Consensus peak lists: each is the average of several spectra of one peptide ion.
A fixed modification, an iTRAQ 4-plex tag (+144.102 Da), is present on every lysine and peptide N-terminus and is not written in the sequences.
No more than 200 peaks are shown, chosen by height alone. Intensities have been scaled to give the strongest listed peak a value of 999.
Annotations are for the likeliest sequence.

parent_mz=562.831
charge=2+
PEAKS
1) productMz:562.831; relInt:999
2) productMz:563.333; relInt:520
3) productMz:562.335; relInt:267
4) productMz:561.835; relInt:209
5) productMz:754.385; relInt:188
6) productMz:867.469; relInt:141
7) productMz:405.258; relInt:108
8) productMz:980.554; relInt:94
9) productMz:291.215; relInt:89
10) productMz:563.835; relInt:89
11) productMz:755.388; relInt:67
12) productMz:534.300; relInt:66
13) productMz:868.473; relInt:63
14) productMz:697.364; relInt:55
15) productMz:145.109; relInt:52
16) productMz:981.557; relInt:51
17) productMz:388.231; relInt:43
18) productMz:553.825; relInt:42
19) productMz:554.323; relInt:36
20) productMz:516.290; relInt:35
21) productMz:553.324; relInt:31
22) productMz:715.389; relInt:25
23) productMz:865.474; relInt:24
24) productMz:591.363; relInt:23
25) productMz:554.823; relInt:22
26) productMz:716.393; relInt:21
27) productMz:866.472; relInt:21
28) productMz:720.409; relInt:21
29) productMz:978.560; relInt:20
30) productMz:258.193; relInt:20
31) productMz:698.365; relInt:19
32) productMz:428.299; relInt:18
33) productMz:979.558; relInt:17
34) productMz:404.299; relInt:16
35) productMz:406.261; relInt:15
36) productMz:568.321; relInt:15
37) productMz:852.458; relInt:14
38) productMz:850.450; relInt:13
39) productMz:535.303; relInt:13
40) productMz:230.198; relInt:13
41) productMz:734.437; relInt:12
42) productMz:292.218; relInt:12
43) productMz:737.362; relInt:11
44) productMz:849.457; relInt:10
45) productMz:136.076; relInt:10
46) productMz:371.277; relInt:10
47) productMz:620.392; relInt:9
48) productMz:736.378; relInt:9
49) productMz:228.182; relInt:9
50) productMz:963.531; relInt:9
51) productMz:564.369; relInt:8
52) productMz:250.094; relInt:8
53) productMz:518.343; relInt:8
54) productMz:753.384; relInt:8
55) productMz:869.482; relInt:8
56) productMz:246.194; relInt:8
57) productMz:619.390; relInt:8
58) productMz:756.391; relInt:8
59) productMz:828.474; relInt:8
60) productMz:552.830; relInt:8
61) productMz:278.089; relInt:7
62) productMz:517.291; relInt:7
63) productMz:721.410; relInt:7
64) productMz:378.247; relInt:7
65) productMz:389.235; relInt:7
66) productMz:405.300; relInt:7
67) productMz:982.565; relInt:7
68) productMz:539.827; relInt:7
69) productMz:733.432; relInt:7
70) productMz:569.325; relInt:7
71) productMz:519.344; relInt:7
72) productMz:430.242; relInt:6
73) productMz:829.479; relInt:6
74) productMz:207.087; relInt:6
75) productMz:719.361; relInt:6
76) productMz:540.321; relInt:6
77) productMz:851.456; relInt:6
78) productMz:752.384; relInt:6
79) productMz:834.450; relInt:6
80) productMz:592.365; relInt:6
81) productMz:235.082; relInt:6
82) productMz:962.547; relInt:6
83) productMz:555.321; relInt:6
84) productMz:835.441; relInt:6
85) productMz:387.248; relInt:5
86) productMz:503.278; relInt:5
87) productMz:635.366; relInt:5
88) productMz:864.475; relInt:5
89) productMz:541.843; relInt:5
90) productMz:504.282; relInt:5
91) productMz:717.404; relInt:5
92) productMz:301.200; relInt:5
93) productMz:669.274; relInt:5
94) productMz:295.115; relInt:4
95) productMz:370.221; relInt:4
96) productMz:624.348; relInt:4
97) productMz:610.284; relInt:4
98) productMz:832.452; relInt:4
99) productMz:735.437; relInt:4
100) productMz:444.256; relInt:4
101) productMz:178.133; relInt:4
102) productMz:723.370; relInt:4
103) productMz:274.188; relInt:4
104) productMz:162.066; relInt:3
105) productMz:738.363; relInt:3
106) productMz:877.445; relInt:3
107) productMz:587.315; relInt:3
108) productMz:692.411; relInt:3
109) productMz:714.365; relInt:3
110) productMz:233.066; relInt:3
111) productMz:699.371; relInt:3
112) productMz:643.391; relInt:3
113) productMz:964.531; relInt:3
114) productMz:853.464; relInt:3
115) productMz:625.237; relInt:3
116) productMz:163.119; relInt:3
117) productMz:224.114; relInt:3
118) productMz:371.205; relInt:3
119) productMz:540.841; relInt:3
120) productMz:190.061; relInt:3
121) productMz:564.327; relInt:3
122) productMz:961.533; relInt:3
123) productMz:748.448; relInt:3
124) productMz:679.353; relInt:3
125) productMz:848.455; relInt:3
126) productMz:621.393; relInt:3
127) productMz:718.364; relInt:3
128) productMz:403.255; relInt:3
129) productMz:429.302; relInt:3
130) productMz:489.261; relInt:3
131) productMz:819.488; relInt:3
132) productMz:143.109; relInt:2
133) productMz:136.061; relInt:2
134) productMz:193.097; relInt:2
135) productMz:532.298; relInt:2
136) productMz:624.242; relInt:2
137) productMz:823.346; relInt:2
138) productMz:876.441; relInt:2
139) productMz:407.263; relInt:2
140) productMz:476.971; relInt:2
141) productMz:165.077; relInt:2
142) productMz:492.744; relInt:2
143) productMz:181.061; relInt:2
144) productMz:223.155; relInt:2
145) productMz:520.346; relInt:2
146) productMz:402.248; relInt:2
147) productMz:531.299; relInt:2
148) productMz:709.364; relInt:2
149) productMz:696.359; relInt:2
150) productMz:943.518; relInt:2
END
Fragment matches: 291.215 y1, 405.258 y2, 534.300 y3, 697.364 y4, 754.385 y5, 867.469 y6, 258.193 b1, 371.277 b2, 428.299 b3, 591.363 b4, 720.409 b5, 834.450 b6, 274.188 y1-17, 387.248 y2-18, 388.231 y2-17, 516.290 y3-18, 679.353 y4-18, 736.378 y5-18, 737.362 y5-17, 849.457 y6-18, 850.450 y6-17, 230.198 a1, 692.411 a5, 553.825 parent-18^2, 562.831 parent^2, 136.076 immonium Y, 145.109 tag ion, 292.218 y1 M+1, 389.235 y2-17 M+1, 406.261 y2 M+1, 407.263 y2 M+2, 429.302 b3 M+1, 517.291 y3-18 M+1, 535.303 y3 M+1, 554.323 parent-18^2 M+1, 554.823 parent-18^2 M+2, 555.321 parent-18^2 M+3, 563.333 parent^2 M+1, 563.835 parent^2 M+2, 564.327 parent^2 M+3, 592.365 b4 M+1, 698.365 y4 M+1, 699.371 y4 M+2, 721.410 b5 M+1, 738.363 y5-17 M+1, 755.388 y5 M+1, 756.391 y5 M+2, 835.441 b6 M+1, 851.456 y6-17 M+1, 868.473 y6 M+1, 869.482 y6 M+2
Top candidate: LIGYENK
Assignment confidence: confident
Elemental formula: C46[13C]6H85N11[15N]2O14 | Bonds covered: 6 of 6 | Residues whose order the peaks leave open: none

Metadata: Source species: Plasmodium falciparum. The method of fragmentation was HCD.